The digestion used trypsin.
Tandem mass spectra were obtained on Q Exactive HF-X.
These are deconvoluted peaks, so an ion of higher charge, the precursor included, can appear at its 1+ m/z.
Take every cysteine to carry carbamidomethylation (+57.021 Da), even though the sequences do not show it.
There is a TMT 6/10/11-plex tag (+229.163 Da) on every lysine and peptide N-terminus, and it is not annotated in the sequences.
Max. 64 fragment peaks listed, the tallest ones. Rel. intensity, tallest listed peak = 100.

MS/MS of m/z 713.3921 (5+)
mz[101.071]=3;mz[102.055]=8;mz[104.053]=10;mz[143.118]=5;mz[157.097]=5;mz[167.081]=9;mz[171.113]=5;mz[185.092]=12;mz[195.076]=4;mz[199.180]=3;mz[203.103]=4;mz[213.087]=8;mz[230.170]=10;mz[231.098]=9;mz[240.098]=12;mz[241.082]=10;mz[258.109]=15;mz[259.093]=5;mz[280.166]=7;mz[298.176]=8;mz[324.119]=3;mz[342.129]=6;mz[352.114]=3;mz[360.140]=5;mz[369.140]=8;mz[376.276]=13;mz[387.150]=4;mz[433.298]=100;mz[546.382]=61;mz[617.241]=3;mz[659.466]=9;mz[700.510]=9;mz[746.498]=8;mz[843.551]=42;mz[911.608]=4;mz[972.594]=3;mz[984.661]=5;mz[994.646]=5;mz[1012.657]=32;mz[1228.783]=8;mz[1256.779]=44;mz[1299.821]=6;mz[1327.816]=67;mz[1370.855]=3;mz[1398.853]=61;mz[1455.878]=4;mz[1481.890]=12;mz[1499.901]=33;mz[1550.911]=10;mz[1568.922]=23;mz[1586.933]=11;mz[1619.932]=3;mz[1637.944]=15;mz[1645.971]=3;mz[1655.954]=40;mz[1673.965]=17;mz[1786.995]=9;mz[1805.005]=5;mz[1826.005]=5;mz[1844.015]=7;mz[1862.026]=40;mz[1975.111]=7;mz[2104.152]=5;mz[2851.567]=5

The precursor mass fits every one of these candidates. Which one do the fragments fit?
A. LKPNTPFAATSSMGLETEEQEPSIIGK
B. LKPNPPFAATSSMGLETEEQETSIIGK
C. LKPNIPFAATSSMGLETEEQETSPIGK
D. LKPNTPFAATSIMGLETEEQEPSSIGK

Candidate A, LKPNTPFAATSSMGLETEEQEPSIIGK. Matched b and y fragment ions: 20 for A, 7 for B, 5 for C and 11 for D.

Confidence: 99%
Matched peaks: 101.071 [immonium Q] | 102.055 [immonium E] | 104.053 [immonium M] | 143.118 [internal-GL-CO] | 157.097 [internal-PS-CO] | 167.081 [internal-PS-H2O] | 171.113 [internal-GL] | 185.092 [internal-PS] | 203.103 [internal-ET-CO] | 213.087 [internal-ET-H2O] | 230.170 [intact tag] | 231.098 [internal-ET] | 240.098 [internal-EQ-H2O] | 241.082 [internal-EE-H2O] | 258.109 [internal-EQ] | 259.093 [internal-EE] | 280.166 [internal-PSI-H2O] | 298.176 [internal-PSI] | 342.129 [internal-ETE-H2O] | 360.140 [internal-ETE] | 369.140 [internal-EEQ-H2O] | 376.276 [y1] | 387.150 [internal-EEQ] | 433.298 [y2] | 546.382 [y3] | 659.466 [y4] | 700.510 [b2] | 746.498 [y5] | 843.551 [y6] | 911.608 [b4] | 972.594 [y7] | 984.661 [a5] | 994.646 [b5-H2O] | 1012.657 [b5] | 1228.783 [a7] | 1256.779 [b7] | 1299.821 [a8] | 1327.816 [b8] | 1370.855 [a9] | 1398.853 [b9] | 1481.890 [b10-H2O] | 1499.901 [b10] | 1568.922 [b11-H2O] | 1586.933 [b11] | 1645.971 [a12] | 1655.954 [b12-H2O] | 1673.965 [b12] | 1786.995 [b13-H2O] | 1805.005 [b13] | 1844.015 [b14-H2O] | 1862.026 [b14] | 1975.111 [b15] | 2104.152 [b16]